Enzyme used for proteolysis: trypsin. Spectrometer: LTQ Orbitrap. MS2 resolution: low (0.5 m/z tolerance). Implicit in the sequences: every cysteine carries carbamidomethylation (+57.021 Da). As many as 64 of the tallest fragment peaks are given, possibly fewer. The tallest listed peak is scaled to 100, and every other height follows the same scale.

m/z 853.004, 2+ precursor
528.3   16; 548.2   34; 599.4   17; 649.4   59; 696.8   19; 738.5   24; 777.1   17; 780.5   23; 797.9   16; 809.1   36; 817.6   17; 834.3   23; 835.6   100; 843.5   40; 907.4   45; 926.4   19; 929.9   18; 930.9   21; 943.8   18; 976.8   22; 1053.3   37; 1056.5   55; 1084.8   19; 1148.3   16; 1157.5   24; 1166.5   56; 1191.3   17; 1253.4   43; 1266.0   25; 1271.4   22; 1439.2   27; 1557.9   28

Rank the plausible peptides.
VINLVLQYLTNSVTK
Estimated probability: 99%
Runners-up: nothing close

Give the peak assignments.
548.2 y5
649.4 y6
780.5 b7
843.5 precursor-H2O 2+
926.4 b8-NH3
1053.3 y9
1056.5 b9
1157.5 b10
1166.5 y10
1271.4 b11

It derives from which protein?
Importin N-terminal domain-containing protein (OsJ_06714, B9EZZ2), residues 319 to 333.

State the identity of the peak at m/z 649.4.
The peak at m/z 649.4 is the ion y6, which here means the last 6 residues (TNSVTK), charge 1+.

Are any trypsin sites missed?
Zero.

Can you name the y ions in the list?
y5, y6, y9 and y10.